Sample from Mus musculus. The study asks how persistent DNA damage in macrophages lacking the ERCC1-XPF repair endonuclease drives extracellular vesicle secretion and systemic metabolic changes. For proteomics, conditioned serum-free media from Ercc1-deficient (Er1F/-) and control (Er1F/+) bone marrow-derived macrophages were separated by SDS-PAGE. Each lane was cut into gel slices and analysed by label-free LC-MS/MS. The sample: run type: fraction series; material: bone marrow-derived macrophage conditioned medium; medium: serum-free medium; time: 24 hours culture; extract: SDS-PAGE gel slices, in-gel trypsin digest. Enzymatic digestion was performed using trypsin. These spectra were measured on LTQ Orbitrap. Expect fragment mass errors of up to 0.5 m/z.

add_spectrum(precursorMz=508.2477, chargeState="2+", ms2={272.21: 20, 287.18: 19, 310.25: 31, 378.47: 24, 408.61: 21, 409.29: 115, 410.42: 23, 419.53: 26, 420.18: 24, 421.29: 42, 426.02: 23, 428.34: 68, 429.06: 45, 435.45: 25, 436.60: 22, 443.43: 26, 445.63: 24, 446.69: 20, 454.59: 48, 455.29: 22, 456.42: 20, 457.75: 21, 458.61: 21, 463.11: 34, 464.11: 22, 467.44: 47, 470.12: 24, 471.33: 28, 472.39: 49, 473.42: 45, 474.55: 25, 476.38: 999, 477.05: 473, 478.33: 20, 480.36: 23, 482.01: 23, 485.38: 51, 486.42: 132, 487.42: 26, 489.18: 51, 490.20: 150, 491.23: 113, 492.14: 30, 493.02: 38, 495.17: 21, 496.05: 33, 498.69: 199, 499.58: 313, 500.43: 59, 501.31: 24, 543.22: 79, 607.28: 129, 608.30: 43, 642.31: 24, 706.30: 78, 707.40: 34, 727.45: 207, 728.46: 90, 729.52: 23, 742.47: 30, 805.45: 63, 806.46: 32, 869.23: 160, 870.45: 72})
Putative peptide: TSM[+15.9949]RDVYK (probable)
Molecular formula: C42H70N12O15S
Calculated monoisotopic mass: 1014.4804 Da
Intensity explained: 19%
Backbone bonds with an ion: 3 of 7
From protein: Rab GDP dissociation inhibitor beta (Gdi2, Q61598)
Species: Mus musculus
Peak annotations:
y2: 310.25
y3: 409.29
y3 13C: 410.42
parent-H2O++: 499.58
b5: 607.28
b5 13C: 608.30
b6: 706.30
b6 13C: 707.40
b7: 869.23